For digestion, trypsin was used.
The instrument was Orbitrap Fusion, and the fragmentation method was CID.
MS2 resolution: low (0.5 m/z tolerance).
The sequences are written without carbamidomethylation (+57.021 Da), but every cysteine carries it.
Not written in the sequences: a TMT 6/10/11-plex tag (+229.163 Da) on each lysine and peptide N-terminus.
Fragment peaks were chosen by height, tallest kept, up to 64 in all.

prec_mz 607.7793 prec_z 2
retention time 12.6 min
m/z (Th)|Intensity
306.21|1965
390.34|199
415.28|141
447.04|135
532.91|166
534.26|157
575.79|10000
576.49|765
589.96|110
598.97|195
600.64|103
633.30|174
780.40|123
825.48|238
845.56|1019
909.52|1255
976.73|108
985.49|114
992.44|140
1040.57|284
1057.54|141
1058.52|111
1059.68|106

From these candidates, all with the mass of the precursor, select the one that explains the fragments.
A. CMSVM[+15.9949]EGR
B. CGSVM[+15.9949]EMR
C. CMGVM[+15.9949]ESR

B (CGSVM[+15.9949]EMR). Matched ions (b and y): 3 for A, 9 for B and 3 for C.

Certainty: confident
Fragment assignments:
306.21: y2
825.48: y7
909.52: b6
1040.57: b7